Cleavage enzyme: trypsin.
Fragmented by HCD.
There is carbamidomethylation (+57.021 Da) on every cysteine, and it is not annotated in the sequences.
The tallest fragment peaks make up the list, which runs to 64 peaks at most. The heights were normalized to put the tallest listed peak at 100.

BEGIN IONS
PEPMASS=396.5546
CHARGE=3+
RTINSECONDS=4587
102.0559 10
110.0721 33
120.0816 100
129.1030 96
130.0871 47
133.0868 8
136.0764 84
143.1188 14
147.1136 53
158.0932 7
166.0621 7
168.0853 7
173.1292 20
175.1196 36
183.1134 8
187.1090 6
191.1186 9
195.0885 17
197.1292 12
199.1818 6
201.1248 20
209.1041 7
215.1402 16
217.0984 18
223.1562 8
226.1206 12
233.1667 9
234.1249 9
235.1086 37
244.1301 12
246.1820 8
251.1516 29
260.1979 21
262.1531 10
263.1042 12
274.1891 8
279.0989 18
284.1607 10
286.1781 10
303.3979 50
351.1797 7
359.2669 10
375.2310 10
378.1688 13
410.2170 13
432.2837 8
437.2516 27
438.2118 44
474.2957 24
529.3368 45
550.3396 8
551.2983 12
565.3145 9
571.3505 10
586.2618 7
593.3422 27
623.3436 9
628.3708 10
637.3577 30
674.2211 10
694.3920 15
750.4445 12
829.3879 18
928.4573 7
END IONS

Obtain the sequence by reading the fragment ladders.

Precursor m/z = 396.5546, charge = 3+, neutral mass = 1186.642 Da.

Take water plus a proton (19.018) as the start and read the y series from the C-terminus:
y1 147.1136: +128.0958 = K
y2 260.1979: +113.0843 = L/I
y3 359.2669: +99.0690 = V
y4 474.2957: +115.0288 = D
y5 637.3577: +163.0620 = Y
y6 750.4445: +113.0868 = L/I
Final y -> MH+: 437.20 = a stretch that the mass alone does not identify

b ladder (N-terminus first), start = proton (1.007):
b2 244.1301: +243.1228 = perhaps D + K, or R + S (order unknown)
b4 438.2118: +194.0817 = perhaps G + H (order unknown)
b5 551.2983: +113.0865 = L/I
b7 829.3879: +278.0896 = perhaps D + Y, or F + M, or M + M(+15.99) (order unknown)
b8 928.4573: +99.0694 = V
Between the last b ion and the whole peptide (MH+ - H2O): 241.18 = perhaps K + L/I (order unknown)

What the steps support is [243.1228][194.0817]LYDVLK; they leave the rest open. L stands for leucine or isoleucine, which have the same mass.

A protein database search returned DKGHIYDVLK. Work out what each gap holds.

243.1228 Da is DK, whose residues add up to 243.122.
194.0817 Da is GH, whose residues add up to 194.080.
Calculated mass 1186.635 Da; observed 1186.642 Da.

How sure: confident
Fragment ions:
mz,ion
147.11,y1
260.20,y2
359.27,y3
474.30,y4
637.36,y5
750.44,y6
244.13,b2
438.21,b4
551.30,b5
829.39,b7
928.46,b8
129.10,y1-H2O
130.09,y1-NH3
226.12,b2-H2O
410.22,a4
378.17,internal YDV
110.07,imm. H
136.08,imm. Y